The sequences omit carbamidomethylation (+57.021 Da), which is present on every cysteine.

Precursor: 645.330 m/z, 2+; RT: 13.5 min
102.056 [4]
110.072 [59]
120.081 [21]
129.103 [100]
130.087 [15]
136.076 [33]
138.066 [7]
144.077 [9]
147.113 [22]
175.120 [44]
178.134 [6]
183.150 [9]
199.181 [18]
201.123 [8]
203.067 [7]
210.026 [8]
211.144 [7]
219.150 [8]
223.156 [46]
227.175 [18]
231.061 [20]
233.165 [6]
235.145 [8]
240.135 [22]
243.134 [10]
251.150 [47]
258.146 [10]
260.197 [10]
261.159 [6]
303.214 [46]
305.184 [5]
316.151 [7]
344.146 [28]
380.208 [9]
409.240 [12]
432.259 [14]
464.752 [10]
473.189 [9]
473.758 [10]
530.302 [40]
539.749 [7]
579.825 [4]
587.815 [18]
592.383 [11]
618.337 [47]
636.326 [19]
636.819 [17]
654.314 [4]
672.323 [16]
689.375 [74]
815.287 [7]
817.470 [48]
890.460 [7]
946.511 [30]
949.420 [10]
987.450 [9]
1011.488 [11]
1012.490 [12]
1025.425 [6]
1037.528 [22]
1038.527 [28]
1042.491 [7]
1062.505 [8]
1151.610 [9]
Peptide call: DDLEKAWEKR, probability 99%
PTMs: none; Theoretical neutral mass: 1288.6412 Da; Matched intensity: 47%; Backbone bonds with an ion: 9 of 9; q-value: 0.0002; Neutral mass: 1288.645 Da; Order not shown by the fragments: none
Labelled peaks:
* 689.375 = y(5)
* 817.470 = y(6)
* 618.337 = y(4)
* 303.214 = y(2)
* 175.120 = y(1)
* 530.302 = y(8)++
* 946.511 = y(7)
* 344.146 = b(3)
* 240.135 = int(EK-H2O)
* 231.061 = b(2)
* 636.326 = precursor-H2O++
* 587.815 = y(9)++
* 636.819 = precursor-NH3++
* 672.323 = b(6)
* 432.259 = y(3)
* 409.240 = y(6)++
* 243.134 = int(LE)
* 473.758 = y(7)++
* 464.752 = y(7)-H2O++
* 258.146 = int(EK)
* 987.450 = b(8)
* 473.189 = b(4)
* 316.151 = a(3)
* 203.067 = a(2)
* 102.056 = E immonium
* 654.314 = b(6)-H2O

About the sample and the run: Digestion protease: trypsin. The experiment used Q Exactive Plus as its mass spectrometer.